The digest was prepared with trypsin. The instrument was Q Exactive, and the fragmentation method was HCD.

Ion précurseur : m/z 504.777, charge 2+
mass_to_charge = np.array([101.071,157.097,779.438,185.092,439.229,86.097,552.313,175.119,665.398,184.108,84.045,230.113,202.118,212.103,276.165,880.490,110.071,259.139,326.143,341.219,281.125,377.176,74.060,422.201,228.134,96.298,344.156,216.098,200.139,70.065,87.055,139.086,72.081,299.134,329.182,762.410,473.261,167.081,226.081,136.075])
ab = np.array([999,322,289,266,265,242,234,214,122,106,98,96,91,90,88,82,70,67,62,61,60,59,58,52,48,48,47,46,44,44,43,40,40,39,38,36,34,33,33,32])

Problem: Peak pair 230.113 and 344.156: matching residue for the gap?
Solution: The difference is 114.043, which corresponds to asparagine (N), residue mass 114.043.

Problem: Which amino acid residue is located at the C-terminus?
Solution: Residue: arginine (R).

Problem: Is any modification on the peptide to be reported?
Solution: Yes. Modification(s): carbamidomethylation on the N-terminus.

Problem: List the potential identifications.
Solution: [Carbamidomethyl]-ATNLLYTR (prob. 90%)

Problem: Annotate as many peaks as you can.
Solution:
- a1, 101.071
- y6, 779.438
- y3, 439.229
- imm(L/I), 86.097
- y4, 552.313
- y1, 175.119
- y5, 665.398
- b2, 230.113
- a2, 202.118
- b2-H2O, 212.103
- y2, 276.165
- y7, 880.490
- y2-NH3, 259.139
- b3-H2O, 326.143
- int(NLL), 341.219
- imm(T), 74.060
- y3-NH3, 422.201
- int(NL), 228.134
- b3, 344.156
- int(TN), 216.098
- int(NL-CO), 200.139
- imm(N), 87.055
- int(TNL), 329.182
- y6-NH3, 762.410
- imm(Y), 136.075